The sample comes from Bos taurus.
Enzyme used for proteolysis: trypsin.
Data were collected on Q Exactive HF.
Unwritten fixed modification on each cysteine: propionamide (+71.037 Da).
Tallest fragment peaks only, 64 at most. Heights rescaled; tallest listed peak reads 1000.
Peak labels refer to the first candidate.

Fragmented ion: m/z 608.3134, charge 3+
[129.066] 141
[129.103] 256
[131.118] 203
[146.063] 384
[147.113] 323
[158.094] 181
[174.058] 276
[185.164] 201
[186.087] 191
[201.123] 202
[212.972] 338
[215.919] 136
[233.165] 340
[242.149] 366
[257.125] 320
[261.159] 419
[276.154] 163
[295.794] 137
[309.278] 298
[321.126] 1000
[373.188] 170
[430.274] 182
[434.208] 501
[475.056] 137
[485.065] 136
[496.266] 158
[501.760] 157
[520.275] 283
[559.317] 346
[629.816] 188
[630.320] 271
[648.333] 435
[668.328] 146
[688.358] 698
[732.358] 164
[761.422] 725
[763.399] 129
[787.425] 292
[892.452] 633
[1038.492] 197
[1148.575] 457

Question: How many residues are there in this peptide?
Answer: 15 residues long.

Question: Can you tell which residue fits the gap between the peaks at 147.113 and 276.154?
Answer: The step is 129.041; glutamate (E) has residue mass 129.043 and matches it.

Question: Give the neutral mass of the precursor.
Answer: 1821.918 Da; that is (m/z − 1.00728) times 3.

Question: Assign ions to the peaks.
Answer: 147.113 (y1 +K), 276.154 (y2 +E), 520.275 (y4 +ML), 648.333 (y5 +Q), 761.422 (y6 +L), 892.452 (y7 +M), 1148.575 (y10 +GAQ), 174.058 (b1 +(ac)-M), 321.126 (b2 +F), 434.208 (b3 +L), 129.103 (y1-H2O), 630.320 (y5-H2O), 501.760 (y8-H2O++), 629.816 (y11-H2O++), 146.063 (a1), 129.066 (GA internal), 186.087 (QG internal), 233.165 (FL-CO internal), 242.149 (LQ internal), 257.125 (QGA internal), 261.159 (FL internal), 373.188 (QML internal)

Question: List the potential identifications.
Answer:
1. (ac)-MFLLQGAQMLQMLEK	almost certain

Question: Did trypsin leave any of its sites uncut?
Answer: The peptide contains none.

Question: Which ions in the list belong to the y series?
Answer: y1, y2, y4, y5, y6, y7 and y10.

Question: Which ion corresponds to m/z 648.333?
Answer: The ion at m/z 648.333 is y5, corresponding to the last 5 residues (QMLEK), charge 1+.

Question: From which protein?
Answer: Glycine N-acyltransferase (GLYAT, Q2KIR7), residues 1 to 15 (other genes whose proteins hold it: 1).